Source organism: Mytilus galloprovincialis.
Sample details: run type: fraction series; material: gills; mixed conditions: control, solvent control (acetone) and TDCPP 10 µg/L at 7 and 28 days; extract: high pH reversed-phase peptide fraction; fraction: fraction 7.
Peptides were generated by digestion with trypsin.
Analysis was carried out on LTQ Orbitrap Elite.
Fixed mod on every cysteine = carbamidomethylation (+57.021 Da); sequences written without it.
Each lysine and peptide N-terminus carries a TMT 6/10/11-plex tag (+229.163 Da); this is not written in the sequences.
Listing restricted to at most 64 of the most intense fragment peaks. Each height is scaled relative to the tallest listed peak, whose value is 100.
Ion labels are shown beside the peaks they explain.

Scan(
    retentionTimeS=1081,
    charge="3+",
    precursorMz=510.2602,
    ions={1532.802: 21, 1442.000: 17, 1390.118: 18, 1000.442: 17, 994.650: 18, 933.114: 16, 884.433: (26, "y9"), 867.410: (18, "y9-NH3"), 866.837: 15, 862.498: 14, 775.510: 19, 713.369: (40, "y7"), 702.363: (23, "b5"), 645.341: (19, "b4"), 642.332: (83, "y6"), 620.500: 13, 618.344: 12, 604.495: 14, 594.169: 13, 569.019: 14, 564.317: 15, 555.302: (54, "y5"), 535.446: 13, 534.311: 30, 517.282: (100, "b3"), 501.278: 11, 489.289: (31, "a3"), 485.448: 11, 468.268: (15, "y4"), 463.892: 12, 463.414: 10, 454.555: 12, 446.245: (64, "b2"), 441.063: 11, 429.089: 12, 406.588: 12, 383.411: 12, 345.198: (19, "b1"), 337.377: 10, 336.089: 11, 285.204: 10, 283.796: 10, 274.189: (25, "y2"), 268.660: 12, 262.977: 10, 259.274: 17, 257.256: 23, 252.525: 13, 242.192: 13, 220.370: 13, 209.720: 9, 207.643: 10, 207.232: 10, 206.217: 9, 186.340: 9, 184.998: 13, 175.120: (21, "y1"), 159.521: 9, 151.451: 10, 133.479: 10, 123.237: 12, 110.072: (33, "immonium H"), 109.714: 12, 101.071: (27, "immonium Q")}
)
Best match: DTAQGNASSGHVR (very strong)
Mods: only the fixed ones
Elemental formula: C58[13C]4H102N21[15N]O23
Monoisotopic mass: 1527.7593 Da
Mass error: -0.3 ppm
Protein: RING finger protein 113A (MGAL_10B017780, A0A8B6D297)